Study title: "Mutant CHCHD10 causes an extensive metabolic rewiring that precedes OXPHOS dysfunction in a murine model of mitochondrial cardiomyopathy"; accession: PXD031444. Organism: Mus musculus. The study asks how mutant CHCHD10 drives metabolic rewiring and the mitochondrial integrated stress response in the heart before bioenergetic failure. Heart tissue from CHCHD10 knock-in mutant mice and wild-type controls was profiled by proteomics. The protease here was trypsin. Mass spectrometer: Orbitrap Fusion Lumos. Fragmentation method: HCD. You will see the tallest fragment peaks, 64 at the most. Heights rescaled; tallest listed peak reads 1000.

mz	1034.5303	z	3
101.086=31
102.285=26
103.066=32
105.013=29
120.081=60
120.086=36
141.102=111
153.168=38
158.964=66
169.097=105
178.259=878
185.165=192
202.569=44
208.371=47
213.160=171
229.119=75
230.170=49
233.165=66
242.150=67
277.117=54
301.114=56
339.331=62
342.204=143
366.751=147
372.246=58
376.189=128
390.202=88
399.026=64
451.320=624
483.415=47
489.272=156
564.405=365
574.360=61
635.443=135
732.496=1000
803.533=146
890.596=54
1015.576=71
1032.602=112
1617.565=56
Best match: IVEFLQSFDEITAM(+15.99)TGDGVNDAPALK(+304.21) [very likely, 90%]
Formula: C131[13C]7H218N30[15N]2O46S
Theoretical neutral mass: 3100.5599 Da
Precursor mass error: +2.9 ppm
Source protein: Sarcoplasmic/endoplasmic reticulum calcium ATPase 2 (Atp2a2, O55143)
Residues: 686-711
Taxon: Mus musculus
Neutral mass: 3100.569 Da
Matched peaks:
ion	m/z
F immonium	120.081
int AP-CO	141.102
int AP	169.097
a2	185.165
b2	213.160
int VE	229.119
int LQ	242.150
int EF	277.117
int NDA	301.114
b3	342.204
y4²⁺	366.751
int VEF	376.189
int EFL	390.202
y1	451.320
b4	489.272
y2	564.405
y3	635.443
y4	732.496
y5	803.533
y7-NH3	1015.576
y7	1032.602